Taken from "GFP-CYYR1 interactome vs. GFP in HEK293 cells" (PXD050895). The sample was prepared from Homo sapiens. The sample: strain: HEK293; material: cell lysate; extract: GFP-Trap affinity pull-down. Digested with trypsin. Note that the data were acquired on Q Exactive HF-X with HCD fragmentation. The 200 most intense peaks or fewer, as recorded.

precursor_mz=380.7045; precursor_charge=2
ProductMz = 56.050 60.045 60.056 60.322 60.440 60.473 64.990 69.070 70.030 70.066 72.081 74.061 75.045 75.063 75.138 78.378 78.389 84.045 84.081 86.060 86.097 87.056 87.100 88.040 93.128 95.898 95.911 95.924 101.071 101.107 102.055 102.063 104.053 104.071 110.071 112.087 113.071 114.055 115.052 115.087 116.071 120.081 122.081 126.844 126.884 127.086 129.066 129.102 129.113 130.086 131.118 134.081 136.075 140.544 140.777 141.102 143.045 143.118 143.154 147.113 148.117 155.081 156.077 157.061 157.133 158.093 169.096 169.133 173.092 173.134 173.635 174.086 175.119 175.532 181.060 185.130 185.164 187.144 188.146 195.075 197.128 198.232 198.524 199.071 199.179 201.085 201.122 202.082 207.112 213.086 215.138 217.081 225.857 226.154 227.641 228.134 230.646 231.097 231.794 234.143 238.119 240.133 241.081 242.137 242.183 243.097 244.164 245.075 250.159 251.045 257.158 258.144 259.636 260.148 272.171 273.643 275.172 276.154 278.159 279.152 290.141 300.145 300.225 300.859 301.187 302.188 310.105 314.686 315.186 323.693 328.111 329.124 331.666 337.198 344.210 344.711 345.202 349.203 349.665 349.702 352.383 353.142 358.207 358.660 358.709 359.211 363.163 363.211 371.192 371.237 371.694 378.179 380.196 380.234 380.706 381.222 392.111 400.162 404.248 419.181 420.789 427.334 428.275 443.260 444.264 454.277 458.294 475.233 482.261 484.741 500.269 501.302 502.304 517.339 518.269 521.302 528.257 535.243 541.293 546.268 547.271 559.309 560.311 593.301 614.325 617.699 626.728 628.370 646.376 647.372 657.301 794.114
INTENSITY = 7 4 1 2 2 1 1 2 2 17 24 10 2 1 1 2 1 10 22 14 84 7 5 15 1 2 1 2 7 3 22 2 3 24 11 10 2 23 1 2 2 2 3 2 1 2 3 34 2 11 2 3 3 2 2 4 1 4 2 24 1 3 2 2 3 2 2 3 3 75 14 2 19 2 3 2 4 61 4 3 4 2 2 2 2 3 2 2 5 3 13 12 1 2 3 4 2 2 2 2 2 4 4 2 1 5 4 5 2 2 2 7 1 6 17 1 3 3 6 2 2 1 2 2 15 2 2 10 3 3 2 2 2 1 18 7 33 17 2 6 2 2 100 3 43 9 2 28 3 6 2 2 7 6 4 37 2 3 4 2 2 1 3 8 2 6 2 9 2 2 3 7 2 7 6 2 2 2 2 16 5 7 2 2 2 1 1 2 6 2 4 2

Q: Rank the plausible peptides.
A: TIAPCQK
Chance of being right: 99%
Other candidates: none found

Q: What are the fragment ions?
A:
mz,ion
70.066,imm. P
74.061,a1
75.063,a1 M+1
84.045,imm. Q-17
84.081,imm. K-17
86.097,imm. L/I
87.100,imm. L/I M+1
101.071,imm. Q
101.107,imm. K
129.102,y1-18
130.086,y1-17
147.113,y1
148.117,y1 M+1
187.144,a2
188.146,a2 M+1
197.128,b2-18
215.138,b2
238.119,y4^2
257.158,y2-18
258.144,y2-17
275.172,y2
329.124,int PCQ
378.179,y3
380.706,parent^2
400.162,int APCQ
475.233,y4
546.268,y5
547.271,y5 M+1

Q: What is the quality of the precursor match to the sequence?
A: From the calculated m/z, 380.7047, an error of -0.6 ppm follows.

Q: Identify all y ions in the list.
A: y1, y2, y3, y4 and y5.